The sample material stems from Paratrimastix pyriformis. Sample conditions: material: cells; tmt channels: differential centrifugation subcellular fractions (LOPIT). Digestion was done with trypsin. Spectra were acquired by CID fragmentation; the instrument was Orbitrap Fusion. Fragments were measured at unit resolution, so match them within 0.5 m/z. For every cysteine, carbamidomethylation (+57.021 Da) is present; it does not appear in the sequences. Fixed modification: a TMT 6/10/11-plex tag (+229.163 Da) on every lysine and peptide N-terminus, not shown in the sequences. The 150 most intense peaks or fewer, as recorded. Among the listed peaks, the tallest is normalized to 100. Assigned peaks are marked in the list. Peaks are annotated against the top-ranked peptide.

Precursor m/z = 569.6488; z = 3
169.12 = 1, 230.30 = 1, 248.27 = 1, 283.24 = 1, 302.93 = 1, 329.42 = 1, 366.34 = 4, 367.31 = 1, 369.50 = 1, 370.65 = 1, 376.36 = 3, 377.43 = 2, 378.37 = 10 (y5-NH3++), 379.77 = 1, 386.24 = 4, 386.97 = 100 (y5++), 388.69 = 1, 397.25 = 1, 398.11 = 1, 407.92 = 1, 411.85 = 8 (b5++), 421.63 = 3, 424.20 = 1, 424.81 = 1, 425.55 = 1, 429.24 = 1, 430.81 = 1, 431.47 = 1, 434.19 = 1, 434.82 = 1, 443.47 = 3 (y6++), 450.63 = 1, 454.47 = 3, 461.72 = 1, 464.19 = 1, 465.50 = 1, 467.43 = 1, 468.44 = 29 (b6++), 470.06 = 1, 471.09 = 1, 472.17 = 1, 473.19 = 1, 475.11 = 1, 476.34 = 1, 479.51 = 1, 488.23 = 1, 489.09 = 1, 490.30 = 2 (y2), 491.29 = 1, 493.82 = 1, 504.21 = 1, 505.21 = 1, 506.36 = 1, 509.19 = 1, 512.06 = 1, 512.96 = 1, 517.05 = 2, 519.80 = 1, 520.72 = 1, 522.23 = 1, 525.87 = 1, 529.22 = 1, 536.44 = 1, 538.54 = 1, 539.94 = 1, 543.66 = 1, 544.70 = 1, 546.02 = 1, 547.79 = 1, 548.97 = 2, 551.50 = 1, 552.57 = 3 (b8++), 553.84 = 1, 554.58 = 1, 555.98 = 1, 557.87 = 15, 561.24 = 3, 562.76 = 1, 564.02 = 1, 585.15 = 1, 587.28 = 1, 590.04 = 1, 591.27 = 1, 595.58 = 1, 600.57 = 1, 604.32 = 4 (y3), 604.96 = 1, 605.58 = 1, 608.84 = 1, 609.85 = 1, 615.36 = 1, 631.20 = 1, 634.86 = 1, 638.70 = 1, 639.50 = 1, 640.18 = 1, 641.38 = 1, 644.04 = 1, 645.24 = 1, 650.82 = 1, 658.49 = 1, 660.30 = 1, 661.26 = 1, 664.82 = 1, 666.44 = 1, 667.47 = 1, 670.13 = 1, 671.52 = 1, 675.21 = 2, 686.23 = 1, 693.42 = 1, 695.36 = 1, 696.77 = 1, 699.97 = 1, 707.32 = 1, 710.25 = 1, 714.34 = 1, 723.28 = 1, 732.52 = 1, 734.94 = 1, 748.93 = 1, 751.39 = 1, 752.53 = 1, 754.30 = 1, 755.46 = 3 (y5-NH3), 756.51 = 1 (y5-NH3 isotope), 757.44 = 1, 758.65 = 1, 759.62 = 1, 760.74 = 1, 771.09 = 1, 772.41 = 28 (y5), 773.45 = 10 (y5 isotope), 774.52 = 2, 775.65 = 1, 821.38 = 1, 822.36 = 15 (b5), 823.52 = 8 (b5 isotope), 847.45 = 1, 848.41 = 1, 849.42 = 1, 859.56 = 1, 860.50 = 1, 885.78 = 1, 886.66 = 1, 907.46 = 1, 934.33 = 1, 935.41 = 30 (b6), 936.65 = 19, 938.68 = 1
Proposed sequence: FVDCAIPANNK [99%]
Modified residues: only the fixed ones; Monoisotopic mass: 1705.9227 Da; Bond coverage: 4 of 10